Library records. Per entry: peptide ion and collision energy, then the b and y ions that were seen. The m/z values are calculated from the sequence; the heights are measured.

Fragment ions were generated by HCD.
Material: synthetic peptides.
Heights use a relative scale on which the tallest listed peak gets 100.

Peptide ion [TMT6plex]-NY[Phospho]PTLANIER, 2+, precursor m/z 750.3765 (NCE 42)
175.12, 100 (y1);
304.16, 14 (y2);
344.21, 70 (b1);
417.25, 12 (y3);
531.29, 12 (y4);
587.24, 43 (b2);
602.33, 14 (y5);
715.41, 10 (y6);
785.34, 24 (b4);
816.46, 5 (y7);
898.43, 8 (b5);
913.51, 24 (y8);
969.46, 9 (b6);
1083.51, 12 (b7);
1156.54, 3 (y9);
1325.63, 8 (b9)

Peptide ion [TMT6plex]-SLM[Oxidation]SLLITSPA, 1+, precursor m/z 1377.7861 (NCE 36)
187.11, 15 (y2);
317.20, 61 (b1);
430.29, 68 (b2);
577.32, 34 (b3);
601.36, 5 (y6);
664.35, 68 (b4);
714.44, 10 (y7);
777.44, 100 (b5);
890.52, 98 (b6);
1003.61, 29 (b7);
1104.65, 7 (b8)

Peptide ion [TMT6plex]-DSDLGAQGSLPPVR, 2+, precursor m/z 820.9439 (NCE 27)
175.12, 24 (y1);
345.20, 37 (b1);
371.24, 7 (y3);
432.23, 8 (b2);
468.29, 59 (y4);
547.26, 100 (b3);
581.38, 5 (y5);
660.34, 18 (b4);
668.41, 3 (y6);
717.36, 8 (b5);
725.43, 10 (y7);
788.40, 17 (b6);
853.49, 10 (y8);
916.46, 12 (b7);
924.53, 6 (y9);
973.48, 4 (b8);
981.55, 21 (y10);
1060.51, 11 (b9);
1094.63, 51 (y11);
1173.59, 35 (b10);
1209.66, 5 (y12);
1296.69, 14 (y13);
1466.77, 5 (b13)

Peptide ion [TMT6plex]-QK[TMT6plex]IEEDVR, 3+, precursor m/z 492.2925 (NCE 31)
175.12, 5 (y1);
274.19, 52 (y2);
358.25, 1 (b2++);
414.79, 1 (b3++);
479.31, 3 (b4++);
543.83, 2 (b5++);
601.35, 100 (b6++);
650.88, 2 (b7++)

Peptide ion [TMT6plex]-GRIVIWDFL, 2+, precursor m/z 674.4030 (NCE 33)
132.10, 1 (y1);
279.17, 8 (y2);
328.23, 2 (b4++);
384.77, 5 (b5++);
477.81, 6 (b6++);
535.32, 100 (b7++);
580.28, 1 (y4);
608.86, 21 (b8++);
655.45, 2 (b4);
768.53, 4 (b5);
954.61, 2 (b6);
1069.64, 7 (b7)

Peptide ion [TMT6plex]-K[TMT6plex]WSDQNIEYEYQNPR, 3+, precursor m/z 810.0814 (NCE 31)
175.12, 19 (y1);
272.17, 17 (y2);
294.22, 9 (b1++);
339.17, 4 (y5++);
386.21, 5 (y3);
387.26, 5 (b2++);
430.77, 7 (b3++);
488.29, 100 (b4++);
514.27, 5 (y4);
552.32, 17 (b5++);
587.43, 5 (b1);
609.34, 78 (b6++);
665.88, 50 (b7++);
677.34, 23 (y5);
730.40, 57 (b8++);
806.38, 17 (y6);
811.93, 16 (b9++);
876.45, 42 (b10++);
957.99, 6 (b11++);
969.44, 42 (y7);
975.57, 16 (b4);
1022.01, 9 (b12++);
1079.04, 10 (b13++);
1098.49, 47 (y8);
1103.62, 7 (b5);
1211.57, 13 (y9);
1217.67, 5 (b6);
1325.61, 8 (y10);
1453.67, 28 (y11)

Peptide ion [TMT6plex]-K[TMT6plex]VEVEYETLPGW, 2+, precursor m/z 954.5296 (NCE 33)
205.10, 12 (y1);
262.12, 23 (y2);
359.17, 100 (y3);
472.26, 6 (y4);
587.43, 7 (b1);
603.86, 19 (b6++);
668.38, 66 (b7++);
686.50, 4 (b2);
718.91, 92 (b8++);
775.45, 12 (b9++);
815.54, 6 (b3);
914.61, 5 (b4);
1043.65, 8 (b5);
1206.71, 4 (b6);
1335.76, 8 (b7);
1436.80, 10 (b8);
1549.89, 5 (b9)

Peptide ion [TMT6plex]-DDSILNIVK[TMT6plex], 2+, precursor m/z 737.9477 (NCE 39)
345.20, 34 (b1);
376.28, 100 (y1);
460.22, 97 (b2);
475.34, 60 (y2);
547.26, 69 (b3);
588.43, 23 (y3);
660.34, 69 (b4);
702.47, 38 (y4);
773.42, 48 (b5);
815.56, 30 (y5);
887.47, 73 (b6);
928.64, 4 (y6);
1000.55, 31 (b7);
1015.67, 14 (y7);
1099.62, 13 (b8);
1130.70, 4 (y8)

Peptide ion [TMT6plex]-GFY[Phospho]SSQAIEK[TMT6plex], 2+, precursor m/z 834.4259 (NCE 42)
287.19, 62 (b1);
376.28, 100 (y1);
434.26, 51 (b2);
505.32, 62 (y2);
618.40, 28 (y3);
677.29, 22 (b3);
689.44, 30 (y4);
764.32, 18 (b4);
817.50, 10 (y5);
851.35, 16 (b5);
904.53, 12 (y6);
979.41, 32 (b6);
991.56, 11 (y7);
1050.45, 23 (b7);
1292.58, 7 (b9)

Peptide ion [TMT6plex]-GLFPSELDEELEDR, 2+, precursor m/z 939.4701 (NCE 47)
175.12, 69 (y1);
287.19, 100 (b1);
290.15, 28 (y2);
400.28, 59 (b2);
419.19, 5 (y3);
532.27, 11 (y4);
547.34, 31 (b3);
661.32, 4 (y5);
731.43, 4 (b5);
790.36, 10 (y6);
860.47, 6 (b6);
905.38, 1 (y7);
1018.47, 1 (y8);
1088.58, 3 (b8);
1331.60, 1 (y11)

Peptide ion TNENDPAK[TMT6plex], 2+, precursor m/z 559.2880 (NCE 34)
216.10, 22 (b2);
330.20, 2 (y4++);
345.14, 8 (b3);
376.28, 22 (y1);
447.31, 14 (y2);
544.37, 100 (y3);
574.21, 4 (b5);
659.39, 12 (y4);
773.44, 10 (y5);
902.48, 5 (y6)